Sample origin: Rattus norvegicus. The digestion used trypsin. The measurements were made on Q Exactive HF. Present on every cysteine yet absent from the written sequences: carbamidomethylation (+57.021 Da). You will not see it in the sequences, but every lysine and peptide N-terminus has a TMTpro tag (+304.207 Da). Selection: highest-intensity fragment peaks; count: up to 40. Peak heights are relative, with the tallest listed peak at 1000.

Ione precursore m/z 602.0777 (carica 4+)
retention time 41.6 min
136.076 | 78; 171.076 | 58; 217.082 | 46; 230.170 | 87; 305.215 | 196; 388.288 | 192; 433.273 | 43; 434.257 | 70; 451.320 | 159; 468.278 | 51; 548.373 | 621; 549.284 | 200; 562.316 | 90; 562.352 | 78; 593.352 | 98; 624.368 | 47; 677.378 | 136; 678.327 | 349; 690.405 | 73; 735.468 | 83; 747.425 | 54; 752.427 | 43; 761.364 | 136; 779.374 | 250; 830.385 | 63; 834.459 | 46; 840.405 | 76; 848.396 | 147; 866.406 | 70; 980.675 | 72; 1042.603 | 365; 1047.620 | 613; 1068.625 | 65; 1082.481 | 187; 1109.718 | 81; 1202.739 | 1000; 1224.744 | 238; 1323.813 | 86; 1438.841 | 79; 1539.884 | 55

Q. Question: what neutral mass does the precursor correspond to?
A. First m/z − 1.00728, then × 4: 2404.282 Da.

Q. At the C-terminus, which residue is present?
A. K, lysine.

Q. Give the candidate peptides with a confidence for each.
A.
* EDETSTDVDEKPK	near certain

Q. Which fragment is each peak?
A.
* 217.08 = int TD
* 305.22 = intact tag
* 434.26 = b1
* 451.32 = y1
* 548.37 = y2
* 549.28 = b2
* 562.35 = int EK
* 677.38 = int DEK
* 678.33 = b3
* 761.36 = b4-H2O
* 779.37 = b4
* 848.40 = b5-H2O
* 866.41 = b5
* 980.68 = y3
* 1082.48 = b7
* 1109.72 = y4
* 1224.74 = y5
* 1323.81 = y6
* 1438.84 = y7
* 1539.88 = y8

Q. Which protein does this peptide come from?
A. Monocarboxylate transporter 1 (Slc16a1, P53987), residues 456 to 468.

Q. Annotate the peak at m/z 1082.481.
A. The ion observed at m/z 1082.481 is b7. It represents the first 7 residues (EDETSTD), charge 1+.

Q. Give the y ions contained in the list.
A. y1, y2, y3, y4, y5, y6, y7 and y8.